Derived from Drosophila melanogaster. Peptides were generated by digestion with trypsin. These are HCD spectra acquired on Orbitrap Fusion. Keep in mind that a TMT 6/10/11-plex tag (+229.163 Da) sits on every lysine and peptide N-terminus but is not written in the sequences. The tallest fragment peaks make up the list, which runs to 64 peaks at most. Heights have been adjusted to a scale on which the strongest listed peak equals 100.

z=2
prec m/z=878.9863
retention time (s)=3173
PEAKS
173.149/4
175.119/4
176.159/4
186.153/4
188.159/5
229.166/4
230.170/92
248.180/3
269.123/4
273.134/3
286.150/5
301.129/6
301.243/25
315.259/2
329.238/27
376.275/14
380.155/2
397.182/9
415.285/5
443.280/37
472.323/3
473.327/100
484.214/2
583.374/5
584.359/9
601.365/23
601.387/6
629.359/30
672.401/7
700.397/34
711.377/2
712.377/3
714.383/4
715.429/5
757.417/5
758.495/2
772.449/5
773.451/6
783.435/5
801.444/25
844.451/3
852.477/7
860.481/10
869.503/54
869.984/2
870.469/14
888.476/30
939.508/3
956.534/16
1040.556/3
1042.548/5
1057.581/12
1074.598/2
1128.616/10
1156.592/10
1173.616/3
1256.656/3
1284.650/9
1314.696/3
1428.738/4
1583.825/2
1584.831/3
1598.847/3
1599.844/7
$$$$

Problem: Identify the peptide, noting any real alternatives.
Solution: VNWATSPGNQPK
Estimated probability: 99%
Close rivals: none

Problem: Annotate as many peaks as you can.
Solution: {"473.33": "y2", "230.17": "whole tag", "869.50": "y6", "443.28": "b2", "700.40": "b4", "629.36": "b3", "888.48": "b6", "329.24": "b1", "801.44": "b5", "301.24": "a1", "601.37": "a3", "956.53": "y7", "376.28": "y1", "870.47": "parent-NH3++", "1057.58": "y8", "1128.62": "y9", "1156.59": "b9", "860.48": "a6", "1284.65": "b10", "584.36": "y3-NH3", "397.18": "int(PGNQ)", "672.40": "a4", "852.48": "y6-NH3", "773.45": "a5", "601.39": "y3", "301.13": "int(NW)", "415.29": "a2", "772.45": "y5", "783.44": "b5-H2O", "715.43": "y4", "583.37": "y3-H2O", "1042.55": "b8", "1428.74": "y11", "269.12": "int(PGN)", "1040.56": "y8-NH3", "1314.70": "y10", "1256.66": "a10", "939.51": "y7-NH3", "273.13": "int(NW-CO)", "869.98": "parent-H2O++"}

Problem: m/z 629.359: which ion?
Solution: Peak at m/z 629.359, assigned b3: the first 3 residues (VNW), charge 1+.